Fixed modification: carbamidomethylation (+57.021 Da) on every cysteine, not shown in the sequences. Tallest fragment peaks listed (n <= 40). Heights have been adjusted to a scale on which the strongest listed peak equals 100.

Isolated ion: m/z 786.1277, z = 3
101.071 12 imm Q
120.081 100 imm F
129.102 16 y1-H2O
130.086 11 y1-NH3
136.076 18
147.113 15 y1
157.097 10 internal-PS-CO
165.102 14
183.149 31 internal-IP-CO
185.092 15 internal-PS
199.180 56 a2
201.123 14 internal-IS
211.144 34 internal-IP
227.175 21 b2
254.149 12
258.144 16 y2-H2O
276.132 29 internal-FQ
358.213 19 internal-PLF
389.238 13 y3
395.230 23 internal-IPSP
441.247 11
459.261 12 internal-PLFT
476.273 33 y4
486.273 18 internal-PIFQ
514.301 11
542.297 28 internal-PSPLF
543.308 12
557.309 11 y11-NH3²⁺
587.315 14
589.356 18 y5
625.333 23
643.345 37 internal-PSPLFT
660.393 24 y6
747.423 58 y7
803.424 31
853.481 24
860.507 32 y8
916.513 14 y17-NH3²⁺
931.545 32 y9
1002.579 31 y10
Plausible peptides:
* LIPSPLFTPIFQAAISALSLEK - 90%
Mods: none
Molecular formula: C113H182N24O30
Calculated monoisotopic mass: 2355.3454 Da
Error: +6.7 ppm
Backbone bonds with an ion: 10 of 21
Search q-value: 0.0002
Protein match: Karyopherin (NCU06355, Q7S9V1)
Location: 788-809
Protein's organism: Neurospora crassa
Stretches of unproven order: P3-Q12, L20-E21

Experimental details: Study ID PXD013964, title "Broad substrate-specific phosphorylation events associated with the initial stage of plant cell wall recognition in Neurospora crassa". Sample species: Neurospora crassa. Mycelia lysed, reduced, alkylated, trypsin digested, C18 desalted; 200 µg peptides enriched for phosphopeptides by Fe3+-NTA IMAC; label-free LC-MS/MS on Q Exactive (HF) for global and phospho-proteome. Sample details: strain: FGSC 2489; genotype: wild type; medium: Vogel's salts, pre-grown on 2% sucrose; treatment: glucomannodextrins; dose: 2 mM; time: 2 minute. The protease here was trypsin.